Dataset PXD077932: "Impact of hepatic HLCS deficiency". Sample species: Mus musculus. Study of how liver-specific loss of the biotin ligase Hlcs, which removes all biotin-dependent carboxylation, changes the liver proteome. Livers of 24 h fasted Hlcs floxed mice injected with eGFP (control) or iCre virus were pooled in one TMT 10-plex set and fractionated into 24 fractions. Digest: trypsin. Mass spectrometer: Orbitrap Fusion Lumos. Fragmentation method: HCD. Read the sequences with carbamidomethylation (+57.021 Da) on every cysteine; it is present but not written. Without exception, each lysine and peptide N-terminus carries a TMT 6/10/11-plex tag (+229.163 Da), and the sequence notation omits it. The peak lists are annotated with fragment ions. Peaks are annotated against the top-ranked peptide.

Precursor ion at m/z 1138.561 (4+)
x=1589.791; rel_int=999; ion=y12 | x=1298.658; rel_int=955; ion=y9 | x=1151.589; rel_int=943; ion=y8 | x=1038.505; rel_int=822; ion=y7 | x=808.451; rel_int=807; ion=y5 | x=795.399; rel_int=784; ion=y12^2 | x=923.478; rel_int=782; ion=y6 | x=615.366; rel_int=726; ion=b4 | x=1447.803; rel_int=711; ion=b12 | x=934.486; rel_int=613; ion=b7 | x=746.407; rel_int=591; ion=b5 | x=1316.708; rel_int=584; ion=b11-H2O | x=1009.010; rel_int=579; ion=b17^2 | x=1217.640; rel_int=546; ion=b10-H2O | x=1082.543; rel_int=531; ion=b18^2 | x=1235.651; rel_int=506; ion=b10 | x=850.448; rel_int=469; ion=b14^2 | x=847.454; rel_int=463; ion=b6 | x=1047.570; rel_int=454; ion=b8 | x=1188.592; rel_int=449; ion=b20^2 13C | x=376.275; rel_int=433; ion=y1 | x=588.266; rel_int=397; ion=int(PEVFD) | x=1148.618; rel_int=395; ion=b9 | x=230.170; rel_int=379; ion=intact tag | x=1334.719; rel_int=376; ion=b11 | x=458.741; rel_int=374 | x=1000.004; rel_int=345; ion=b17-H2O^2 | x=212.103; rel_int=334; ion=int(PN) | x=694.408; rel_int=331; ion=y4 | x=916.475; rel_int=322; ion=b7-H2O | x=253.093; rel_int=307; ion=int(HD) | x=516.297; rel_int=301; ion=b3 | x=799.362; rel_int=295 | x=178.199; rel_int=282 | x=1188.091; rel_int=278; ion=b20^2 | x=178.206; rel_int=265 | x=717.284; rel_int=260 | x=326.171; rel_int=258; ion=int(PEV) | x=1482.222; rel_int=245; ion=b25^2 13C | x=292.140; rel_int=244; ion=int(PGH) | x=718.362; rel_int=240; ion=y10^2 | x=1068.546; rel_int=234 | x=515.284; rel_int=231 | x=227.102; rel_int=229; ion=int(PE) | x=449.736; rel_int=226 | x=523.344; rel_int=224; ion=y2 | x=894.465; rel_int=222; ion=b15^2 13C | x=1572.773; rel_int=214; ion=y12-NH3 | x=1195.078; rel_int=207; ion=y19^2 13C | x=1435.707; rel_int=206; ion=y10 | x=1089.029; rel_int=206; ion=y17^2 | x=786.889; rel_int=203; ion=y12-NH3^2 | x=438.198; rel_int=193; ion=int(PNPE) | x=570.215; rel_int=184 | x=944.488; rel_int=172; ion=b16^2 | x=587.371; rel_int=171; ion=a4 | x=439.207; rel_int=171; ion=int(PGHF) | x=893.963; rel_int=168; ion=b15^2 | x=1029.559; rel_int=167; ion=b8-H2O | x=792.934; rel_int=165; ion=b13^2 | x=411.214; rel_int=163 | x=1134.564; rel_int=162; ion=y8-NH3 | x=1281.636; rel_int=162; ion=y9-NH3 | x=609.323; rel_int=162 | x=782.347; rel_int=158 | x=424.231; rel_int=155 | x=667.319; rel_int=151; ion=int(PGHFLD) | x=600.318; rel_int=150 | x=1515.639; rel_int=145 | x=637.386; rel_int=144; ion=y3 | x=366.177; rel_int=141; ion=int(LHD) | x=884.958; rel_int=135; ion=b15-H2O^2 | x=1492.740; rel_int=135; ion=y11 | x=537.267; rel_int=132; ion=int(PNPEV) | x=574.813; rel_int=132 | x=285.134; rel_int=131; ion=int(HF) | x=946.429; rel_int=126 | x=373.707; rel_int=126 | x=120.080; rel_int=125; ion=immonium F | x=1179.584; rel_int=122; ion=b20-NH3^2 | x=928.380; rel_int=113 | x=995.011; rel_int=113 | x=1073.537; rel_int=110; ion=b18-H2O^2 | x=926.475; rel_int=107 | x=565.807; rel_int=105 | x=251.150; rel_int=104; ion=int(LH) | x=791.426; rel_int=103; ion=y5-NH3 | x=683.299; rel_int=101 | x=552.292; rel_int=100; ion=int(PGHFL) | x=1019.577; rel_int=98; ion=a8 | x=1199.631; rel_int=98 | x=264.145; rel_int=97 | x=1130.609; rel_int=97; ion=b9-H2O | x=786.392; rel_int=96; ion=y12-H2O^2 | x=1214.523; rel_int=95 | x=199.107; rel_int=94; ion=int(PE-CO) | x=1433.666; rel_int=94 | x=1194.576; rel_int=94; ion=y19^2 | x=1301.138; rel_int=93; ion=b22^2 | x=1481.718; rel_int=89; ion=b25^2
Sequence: GTQVMTSLTSVLHDSTEFPNPEVFDPGHFLDDNGNFK [almost certain, 99%]
Modified residues: only the fixed ones
Share of listed intensity explained: 84%
Backbone bonds with an ion: 30 of 36
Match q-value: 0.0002
Precursor neutral mass: 4550.215 Da